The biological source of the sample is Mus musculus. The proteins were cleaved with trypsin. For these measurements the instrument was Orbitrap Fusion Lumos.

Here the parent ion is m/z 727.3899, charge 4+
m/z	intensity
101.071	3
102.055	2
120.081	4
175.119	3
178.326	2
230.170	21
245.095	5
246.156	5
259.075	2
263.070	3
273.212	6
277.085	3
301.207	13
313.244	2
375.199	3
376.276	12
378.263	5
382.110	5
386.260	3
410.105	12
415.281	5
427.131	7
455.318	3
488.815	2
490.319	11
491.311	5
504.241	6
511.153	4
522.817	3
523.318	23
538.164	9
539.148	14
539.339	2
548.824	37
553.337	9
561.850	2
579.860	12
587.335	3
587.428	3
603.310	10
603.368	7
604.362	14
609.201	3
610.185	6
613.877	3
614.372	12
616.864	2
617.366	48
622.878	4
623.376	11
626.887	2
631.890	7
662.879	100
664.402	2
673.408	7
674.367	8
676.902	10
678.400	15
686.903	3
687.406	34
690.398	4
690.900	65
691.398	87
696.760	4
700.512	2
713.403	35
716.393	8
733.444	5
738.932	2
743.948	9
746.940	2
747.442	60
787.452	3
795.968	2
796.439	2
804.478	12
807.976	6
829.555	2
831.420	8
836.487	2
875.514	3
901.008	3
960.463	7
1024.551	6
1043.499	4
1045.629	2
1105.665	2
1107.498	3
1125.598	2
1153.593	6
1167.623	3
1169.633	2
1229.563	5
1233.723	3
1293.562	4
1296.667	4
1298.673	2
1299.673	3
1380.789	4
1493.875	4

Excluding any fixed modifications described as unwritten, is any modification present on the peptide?
Yes. Modification list: a TMT 6/10/11-plex tag on the N-terminus, a TMT 6/10/11-plex tag on K1 and oxidation on M13.

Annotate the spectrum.
y(1) +R 175.119, y(2) +A 246.156, y(3) +E 375.199, b(1) +(tmt)-K(tmt) 587.428, b(2) +L 700.512, b(3) +E 829.555, b(3)++ 415.281, b(5) +TD 1045.629, b(5)++ 523.318, b(6)++ +I 579.860, b(7)++ +S 623.376, b(8)++ +Q 687.406, b(9)++ +I 743.948, b(10)++ +Q 807.976, b(11)++ +G 836.487, b(12)++ +E 901.008, b(7)-H2O++ 614.372, b(8)-H2O++ 678.400, imm Q 101.071, imm E 102.055, intact tag 230.170

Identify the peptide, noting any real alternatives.
(tmt)-K(tmt)LETDISQIQGEM(ox)EDIVQEAR (fairly confident, 90%)

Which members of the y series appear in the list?
y1, y2 and y3.

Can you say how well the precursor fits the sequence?
Error +6.8 ppm vs. calculated m/z 727.3850.